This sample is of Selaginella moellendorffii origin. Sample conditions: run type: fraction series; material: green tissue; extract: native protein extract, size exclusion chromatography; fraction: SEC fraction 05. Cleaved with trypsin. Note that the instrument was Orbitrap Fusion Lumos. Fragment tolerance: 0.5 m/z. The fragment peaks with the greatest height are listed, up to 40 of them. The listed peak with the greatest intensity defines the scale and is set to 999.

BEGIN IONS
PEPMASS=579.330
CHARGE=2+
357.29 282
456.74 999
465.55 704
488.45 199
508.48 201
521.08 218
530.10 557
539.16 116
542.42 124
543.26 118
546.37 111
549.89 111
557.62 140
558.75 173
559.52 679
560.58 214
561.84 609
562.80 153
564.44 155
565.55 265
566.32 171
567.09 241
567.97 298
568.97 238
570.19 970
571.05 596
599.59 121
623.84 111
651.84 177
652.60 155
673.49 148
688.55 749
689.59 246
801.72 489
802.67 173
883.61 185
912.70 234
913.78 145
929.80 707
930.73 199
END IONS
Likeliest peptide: VEQLEGNLKK, 0.99
Elemental formula: C50H88N14O17 | Calculated mass: 1156.6452 Da | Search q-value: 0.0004
Peak identities: 570.19 is parent-H2O^2; 688.55 is y6; 929.80 is y8; 465.55 is y8^2; 559.52 is y5; 530.10 is y9^2; 801.72 is y7; 357.29 is b3; 689.59 is y6 13C; 912.70 is y8-NH3; 560.58 is y5 13C; 930.73 is y8 13C; 883.61 is b8; 802.67 is y7 13C; 913.78 is y8-NH3 13C; 542.42 is y5-NH3